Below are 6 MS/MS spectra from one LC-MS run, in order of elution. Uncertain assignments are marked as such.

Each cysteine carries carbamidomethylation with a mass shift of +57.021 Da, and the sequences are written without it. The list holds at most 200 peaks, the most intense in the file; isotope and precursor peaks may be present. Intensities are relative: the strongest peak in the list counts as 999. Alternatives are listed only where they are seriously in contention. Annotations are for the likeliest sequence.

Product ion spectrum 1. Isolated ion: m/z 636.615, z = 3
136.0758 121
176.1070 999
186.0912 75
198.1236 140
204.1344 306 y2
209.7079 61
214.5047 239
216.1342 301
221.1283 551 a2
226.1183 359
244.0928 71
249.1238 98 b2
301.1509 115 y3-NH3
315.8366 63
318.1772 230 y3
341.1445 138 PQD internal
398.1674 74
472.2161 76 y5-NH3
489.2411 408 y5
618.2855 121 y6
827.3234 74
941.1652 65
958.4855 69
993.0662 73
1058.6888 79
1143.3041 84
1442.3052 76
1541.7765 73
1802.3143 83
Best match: FTSKPQDENNEEGNNGK (confidence 0.90)
Mods: none
Intensity explained: 39%
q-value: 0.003
From protein: Proteasome-interacting protein CIC1 (CIC1, P38779)
Neutral mass: 1906.823 Da
Order not fixed by the main ion series: F1-T2, S3-E11, G13-N14, G16-K17

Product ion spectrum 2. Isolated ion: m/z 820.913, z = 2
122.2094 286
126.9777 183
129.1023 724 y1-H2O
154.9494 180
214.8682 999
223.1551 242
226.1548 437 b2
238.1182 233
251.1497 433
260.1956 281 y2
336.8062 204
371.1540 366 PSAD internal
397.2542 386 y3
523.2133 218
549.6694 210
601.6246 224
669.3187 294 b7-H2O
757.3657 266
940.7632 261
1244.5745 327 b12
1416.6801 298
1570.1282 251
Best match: KPSADSTEATQQHLK (confidence 0.60); else none of these (confidence 0.40)
Neutral mass: 1639.811 Da

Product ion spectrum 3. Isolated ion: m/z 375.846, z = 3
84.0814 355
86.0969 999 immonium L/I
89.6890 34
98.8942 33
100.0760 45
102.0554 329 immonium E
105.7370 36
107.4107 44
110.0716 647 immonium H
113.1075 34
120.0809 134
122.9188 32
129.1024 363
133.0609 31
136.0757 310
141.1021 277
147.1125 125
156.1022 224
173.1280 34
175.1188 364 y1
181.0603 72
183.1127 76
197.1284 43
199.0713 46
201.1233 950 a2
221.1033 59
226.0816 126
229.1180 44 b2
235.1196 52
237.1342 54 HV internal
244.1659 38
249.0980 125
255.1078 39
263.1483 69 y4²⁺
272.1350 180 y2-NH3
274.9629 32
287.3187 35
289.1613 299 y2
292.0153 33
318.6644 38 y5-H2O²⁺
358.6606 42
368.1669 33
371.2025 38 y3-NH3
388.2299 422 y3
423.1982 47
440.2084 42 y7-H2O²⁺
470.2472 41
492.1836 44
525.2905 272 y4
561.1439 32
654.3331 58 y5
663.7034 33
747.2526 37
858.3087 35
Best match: DIENEHVNR (confidence 0.99)
Mods: none
Intensity explained: 60%
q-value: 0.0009
From protein: Resistance to glucose repression protein 1 (REG1, Q00816)
Neutral mass: 1124.516 Da
Order not fixed by the main ion series: D1-I2, E3-N4

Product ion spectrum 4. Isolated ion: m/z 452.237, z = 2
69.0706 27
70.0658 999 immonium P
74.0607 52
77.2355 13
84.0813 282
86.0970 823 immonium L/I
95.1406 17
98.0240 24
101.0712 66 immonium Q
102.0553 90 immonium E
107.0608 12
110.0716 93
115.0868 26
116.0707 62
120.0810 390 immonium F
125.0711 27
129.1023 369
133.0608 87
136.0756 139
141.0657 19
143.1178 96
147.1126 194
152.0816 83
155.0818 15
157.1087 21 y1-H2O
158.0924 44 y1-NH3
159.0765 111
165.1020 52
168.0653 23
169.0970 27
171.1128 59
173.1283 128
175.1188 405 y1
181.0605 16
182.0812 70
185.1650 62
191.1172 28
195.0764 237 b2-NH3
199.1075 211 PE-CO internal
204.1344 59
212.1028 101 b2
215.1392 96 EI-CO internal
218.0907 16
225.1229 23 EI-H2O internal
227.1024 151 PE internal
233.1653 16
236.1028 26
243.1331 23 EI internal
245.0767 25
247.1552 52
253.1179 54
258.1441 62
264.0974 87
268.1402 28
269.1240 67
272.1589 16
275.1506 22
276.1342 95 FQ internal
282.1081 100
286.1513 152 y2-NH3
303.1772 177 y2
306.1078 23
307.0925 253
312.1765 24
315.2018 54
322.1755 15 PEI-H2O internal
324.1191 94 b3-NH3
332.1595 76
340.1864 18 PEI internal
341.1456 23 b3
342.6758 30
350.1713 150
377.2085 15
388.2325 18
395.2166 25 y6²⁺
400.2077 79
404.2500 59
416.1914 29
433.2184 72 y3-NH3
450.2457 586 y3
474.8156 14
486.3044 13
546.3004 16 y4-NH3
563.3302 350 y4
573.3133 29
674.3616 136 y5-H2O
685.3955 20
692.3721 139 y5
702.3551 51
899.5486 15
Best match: NPEIFQR (confidence 0.99)
Mods: none
Intensity explained: 60%
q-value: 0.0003
From protein: 26S proteasome subunit RPT4 (RPT4, P53549)
Neutral mass: 902.459 Da
Order not fixed by the main ion series: none

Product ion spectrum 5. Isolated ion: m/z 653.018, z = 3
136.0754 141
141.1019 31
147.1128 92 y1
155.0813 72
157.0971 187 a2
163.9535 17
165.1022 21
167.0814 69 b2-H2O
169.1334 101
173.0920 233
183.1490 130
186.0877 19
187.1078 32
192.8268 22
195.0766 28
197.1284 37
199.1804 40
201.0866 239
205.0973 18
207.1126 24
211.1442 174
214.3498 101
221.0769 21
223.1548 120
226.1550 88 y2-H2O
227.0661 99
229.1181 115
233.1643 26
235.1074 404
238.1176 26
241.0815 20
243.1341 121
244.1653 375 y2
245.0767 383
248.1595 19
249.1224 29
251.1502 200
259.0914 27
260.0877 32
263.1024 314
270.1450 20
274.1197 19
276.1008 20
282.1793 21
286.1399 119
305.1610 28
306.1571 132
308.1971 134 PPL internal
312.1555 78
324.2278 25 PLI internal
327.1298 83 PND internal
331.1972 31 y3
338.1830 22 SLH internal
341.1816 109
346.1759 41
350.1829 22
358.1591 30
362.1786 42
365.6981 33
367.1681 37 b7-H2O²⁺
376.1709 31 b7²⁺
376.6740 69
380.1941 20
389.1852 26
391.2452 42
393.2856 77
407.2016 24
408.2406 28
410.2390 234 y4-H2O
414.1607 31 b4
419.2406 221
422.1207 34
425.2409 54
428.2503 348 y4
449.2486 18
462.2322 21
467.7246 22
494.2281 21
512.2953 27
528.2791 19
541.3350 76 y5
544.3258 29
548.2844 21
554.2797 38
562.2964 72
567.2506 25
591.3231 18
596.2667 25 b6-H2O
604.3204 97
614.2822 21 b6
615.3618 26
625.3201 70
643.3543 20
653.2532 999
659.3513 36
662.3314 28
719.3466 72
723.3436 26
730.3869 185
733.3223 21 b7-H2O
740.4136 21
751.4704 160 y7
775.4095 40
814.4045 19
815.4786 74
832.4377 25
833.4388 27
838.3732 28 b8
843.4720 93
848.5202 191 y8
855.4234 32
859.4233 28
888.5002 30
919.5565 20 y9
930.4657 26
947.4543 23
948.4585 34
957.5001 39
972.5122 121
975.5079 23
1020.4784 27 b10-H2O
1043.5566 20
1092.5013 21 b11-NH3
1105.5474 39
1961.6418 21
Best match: SPNDSLHSISAPPLIPSPK (confidence 0.99)
Mods: none
Intensity explained: 24%
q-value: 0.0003
From protein: Auxilin-like clathrin uncoating factor SWA2 (SWA2, Q06677)
Neutral mass: 1956.032 Da
Order not fixed by the main ion series: S1-D4, S5-L6, I9-S10, P13-L14

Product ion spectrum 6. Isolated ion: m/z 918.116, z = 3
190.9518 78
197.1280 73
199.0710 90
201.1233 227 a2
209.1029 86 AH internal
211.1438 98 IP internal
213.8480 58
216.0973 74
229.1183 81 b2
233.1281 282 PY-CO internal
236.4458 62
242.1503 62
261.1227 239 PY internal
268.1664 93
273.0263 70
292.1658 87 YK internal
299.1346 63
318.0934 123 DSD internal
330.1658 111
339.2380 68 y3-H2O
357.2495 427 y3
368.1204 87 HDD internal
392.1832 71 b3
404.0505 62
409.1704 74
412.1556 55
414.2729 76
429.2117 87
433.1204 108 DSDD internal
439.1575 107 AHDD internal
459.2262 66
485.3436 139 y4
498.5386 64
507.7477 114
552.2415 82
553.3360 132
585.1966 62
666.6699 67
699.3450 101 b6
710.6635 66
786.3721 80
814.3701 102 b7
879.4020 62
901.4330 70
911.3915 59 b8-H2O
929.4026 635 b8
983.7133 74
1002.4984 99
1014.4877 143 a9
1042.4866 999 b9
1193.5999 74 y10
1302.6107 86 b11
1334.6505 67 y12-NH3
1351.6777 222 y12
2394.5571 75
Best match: IDYVAHDDIPYVSADSDDIYKPIK (confidence 0.90)
Mods: none
Intensity explained: 67%
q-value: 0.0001
From protein: Choline-phosphate cytidylyltransferase (PCT1, P13259)
Neutral mass: 2751.326 Da
Order not fixed by the main ion series: I1-D2, V4-H6, P10-Y11, S13-A14, D15-Y20, P22-K24

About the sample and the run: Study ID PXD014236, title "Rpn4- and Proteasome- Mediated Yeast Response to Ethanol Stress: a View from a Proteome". The sample was sourced from Saccharomyces cerevisiae. Baker's yeast strains (wild type, RPN4 deletion, and reduced-proteasome PRE1 promoter mutant) were exposed briefly to ethanol. The proteomes were compared to see how the ubiquitin-proteasome system and Rpn4 shape the ethanol stress response. Conditions of this sample: medium: YPD. Protein digestion was performed with trypsin. The peptides were measured on Q Exactive HF.